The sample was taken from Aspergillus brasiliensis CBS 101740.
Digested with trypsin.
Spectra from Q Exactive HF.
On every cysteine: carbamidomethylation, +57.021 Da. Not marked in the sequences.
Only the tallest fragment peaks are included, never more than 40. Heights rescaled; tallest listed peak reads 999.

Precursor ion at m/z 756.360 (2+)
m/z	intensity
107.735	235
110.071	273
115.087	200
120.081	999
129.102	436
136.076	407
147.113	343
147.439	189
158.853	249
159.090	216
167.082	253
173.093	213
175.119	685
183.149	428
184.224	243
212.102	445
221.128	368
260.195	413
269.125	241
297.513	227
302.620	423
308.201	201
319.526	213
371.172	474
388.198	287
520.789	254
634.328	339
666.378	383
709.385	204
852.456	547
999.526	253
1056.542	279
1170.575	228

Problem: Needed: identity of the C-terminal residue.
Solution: K, that is, lysine.

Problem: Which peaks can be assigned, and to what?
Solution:
mz,ion
147.113,y1
260.195,y2
666.378,y6
852.456,y7
999.526,y8
1056.542,y9
1170.575,y10
634.328,y11++
129.102,y1-H2O
269.125,internal-PNG
120.081,imm(F)
159.090,imm(W)

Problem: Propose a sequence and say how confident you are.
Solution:
#1 EDPNGFWTSAFLK [99%]

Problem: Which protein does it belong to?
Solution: Steroid 5-alpha reductase C-terminal domain-containing protein (ASPBRDRAFT_198449, A0A1L9UAY7), residues 139 to 151.

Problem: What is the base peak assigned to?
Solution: The identity of the m/z 120.081 peak is imm(F): the immonium ion of phenylalanine.